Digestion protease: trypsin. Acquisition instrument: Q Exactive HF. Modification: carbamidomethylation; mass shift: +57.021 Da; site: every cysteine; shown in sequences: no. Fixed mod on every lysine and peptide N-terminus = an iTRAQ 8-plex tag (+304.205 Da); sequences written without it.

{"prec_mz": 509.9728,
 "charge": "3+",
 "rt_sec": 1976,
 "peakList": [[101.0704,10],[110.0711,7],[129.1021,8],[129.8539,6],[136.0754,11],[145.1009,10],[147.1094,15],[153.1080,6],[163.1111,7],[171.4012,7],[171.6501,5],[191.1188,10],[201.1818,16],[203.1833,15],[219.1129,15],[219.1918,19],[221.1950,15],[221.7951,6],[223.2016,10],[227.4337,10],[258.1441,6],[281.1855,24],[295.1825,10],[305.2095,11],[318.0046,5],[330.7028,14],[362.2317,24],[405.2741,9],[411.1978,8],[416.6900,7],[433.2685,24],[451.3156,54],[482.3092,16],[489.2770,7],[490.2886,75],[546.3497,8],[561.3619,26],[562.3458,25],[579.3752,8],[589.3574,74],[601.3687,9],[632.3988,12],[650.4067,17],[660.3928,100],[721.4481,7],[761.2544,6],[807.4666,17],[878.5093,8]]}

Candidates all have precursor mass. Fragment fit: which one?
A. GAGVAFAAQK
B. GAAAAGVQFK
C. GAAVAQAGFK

A fits best. Compare the matched b and y ions: 11 for A, 3 for B and 3 for C.

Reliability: high
Fragment assignments: {"y1": 451.3156, "y2": 579.3752, "y3": 650.4067, "y4": 721.4481, "b1": 362.2317, "b2": 433.2685, "b3": 490.2886, "b4": 589.3574, "b5": 660.3928, "b6": 807.4666, "b7": 878.5093, "y2-H2O": 561.3619, "y2-NH3": 562.3458, "y3-H2O": 632.3988, "a2": 405.2741, "internal-AF-CO": 191.1188, "internal-AF": 219.1129, "Imm-Q": 101.0704, "intact tag": 305.2095}